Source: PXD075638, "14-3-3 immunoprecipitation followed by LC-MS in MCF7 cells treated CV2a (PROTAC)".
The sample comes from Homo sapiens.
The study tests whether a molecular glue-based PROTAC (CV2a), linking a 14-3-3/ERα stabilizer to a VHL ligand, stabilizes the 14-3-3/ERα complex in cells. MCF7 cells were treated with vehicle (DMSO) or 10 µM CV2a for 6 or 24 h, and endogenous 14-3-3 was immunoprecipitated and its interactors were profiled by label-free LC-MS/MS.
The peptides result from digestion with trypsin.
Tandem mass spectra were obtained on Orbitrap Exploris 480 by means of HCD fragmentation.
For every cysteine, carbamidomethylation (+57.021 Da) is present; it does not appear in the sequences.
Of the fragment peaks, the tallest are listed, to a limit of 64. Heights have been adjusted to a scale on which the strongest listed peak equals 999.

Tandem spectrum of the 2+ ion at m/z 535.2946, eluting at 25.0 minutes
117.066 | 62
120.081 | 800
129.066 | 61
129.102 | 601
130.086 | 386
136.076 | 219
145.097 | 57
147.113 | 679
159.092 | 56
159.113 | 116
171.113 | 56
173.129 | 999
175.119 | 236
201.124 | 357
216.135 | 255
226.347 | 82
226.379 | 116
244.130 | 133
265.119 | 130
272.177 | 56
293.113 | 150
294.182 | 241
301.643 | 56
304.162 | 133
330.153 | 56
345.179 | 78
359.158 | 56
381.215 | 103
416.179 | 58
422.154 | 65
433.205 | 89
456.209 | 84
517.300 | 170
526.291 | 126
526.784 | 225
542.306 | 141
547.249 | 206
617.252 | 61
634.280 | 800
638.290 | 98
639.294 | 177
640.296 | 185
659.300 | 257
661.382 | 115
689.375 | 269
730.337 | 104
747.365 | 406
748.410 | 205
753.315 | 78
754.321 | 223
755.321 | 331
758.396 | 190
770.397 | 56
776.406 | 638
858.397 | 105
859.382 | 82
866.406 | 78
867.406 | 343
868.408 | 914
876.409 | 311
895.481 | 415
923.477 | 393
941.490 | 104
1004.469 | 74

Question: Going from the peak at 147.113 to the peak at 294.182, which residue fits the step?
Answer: The residue matching the gap of 147.069 is phenylalanine (F), residue mass 147.068.

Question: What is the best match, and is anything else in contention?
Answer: {"RIQSGFSFK": "firm"}

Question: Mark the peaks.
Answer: F immonium = 120.08, y1-H2O+ = 129.10, y1-NH3+ = 130.09, y1+ = 147.11, y2+ = 294.18, y3+ = 381.22, precursor-H2O++ = 526.29, precursor-NH3++ = 526.78, b5+ = 542.31, a6+ = 661.38, b6+ = 689.38, a7+ = 748.41, b7-H2O+ = 758.40, b7+ = 776.41, a8+ = 895.48, b8+ = 923.48